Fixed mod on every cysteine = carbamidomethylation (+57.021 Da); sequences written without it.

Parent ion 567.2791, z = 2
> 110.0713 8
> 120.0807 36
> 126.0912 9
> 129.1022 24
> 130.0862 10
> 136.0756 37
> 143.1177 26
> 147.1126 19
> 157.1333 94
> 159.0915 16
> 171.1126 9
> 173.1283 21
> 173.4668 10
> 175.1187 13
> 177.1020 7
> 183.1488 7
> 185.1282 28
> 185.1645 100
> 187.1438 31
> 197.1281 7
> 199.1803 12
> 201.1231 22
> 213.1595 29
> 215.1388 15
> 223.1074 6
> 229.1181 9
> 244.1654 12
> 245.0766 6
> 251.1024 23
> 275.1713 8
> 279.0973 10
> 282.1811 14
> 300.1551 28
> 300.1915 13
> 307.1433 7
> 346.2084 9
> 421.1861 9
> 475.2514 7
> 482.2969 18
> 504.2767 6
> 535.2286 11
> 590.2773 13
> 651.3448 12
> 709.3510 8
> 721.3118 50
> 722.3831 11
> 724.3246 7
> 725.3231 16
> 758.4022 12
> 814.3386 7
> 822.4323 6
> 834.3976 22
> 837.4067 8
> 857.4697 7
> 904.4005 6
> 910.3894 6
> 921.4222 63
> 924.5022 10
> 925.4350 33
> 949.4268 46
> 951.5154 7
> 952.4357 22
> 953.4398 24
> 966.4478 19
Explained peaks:
m/z 157.1333: a2
m/z 721.3118: y7
m/z 949.4268: y9
m/z 300.1551: b3
m/z 185.1282: b2
m/z 129.1022: y1-18
m/z 201.1231: y2-17
m/z 834.3976: y8
m/z 147.1126: y1
m/z 590.2773: y6
m/z 130.0862: y1-17
m/z 346.2084: y4
m/z 275.1713: y3
m/z 475.2514: y5
Sequence: AIDLMDEAGAK
How sure: high
Modified residues: none
Explained intensity: 32%
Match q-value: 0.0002
Residues whose order the peaks leave open: A1-I2, G9-A10
Probably mixed in: VISIWNNCK, 2+, precursor 567.29. Ions: b2 213.1595, b3 300.1915, y2 307.1433, y3 421.1861, y4 535.2286, y7 921.4222

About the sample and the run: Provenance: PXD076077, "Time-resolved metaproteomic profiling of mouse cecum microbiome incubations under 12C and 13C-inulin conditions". Protein cleavage by trypsin. Acquisition: HCD on Orbitrap Fusion.